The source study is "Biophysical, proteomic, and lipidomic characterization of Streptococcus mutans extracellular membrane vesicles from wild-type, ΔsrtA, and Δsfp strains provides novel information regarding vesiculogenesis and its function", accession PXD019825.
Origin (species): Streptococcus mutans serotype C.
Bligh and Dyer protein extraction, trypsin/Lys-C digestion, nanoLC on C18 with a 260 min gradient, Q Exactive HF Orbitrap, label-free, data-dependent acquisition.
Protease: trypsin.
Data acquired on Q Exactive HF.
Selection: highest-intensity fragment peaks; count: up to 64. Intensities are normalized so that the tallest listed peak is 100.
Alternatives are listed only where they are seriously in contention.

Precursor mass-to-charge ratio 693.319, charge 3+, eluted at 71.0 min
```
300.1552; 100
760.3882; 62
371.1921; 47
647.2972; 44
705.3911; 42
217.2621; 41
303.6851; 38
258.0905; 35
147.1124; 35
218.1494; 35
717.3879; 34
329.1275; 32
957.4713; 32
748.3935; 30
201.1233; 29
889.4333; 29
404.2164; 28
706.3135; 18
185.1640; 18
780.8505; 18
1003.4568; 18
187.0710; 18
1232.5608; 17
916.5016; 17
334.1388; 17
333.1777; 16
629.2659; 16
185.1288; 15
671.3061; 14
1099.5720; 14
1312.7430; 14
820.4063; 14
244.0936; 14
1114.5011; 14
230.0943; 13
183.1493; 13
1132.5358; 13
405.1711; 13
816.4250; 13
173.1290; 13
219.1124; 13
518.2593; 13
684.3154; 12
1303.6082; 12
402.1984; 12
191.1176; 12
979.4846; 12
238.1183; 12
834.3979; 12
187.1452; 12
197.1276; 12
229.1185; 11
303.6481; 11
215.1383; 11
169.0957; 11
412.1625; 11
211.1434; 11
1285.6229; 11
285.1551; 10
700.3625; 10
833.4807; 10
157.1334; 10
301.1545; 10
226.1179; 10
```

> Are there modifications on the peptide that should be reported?
Yes, it bears carbamidomethylation on C7.

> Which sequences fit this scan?
ADLAFPC[Carbamidomethyl]ATQNELNEADAK, 99%

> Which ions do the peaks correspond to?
{"b3": 300.16, "y7": 760.39, "b4": 371.19, "y6": 647.30, "int(PC[Carbamidomethyl])": 258.09, "y1": 147.11, "y2": 218.15, "int(PC[Carbamidomethyl]A)": 329.13, "y2-NH3": 201.12, "y8": 889.43, "y4": 404.22, "y14²⁺": 780.85, "y9": 1003.46, "b2": 187.07, "y11": 1232.56, "y3": 333.18, "int(LA)": 185.13, "int(NE)": 244.09, "y10-NH3": 1114.50, "int(PC[Carbamidomethyl]-CO)": 230.09, "int(AF)": 219.11, "b5": 518.26, "y12": 1303.61, "int(AF-CO)": 191.12, "int(DL)": 229.12, "int(LA-CO)": 157.13}

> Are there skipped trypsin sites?
No site was missed.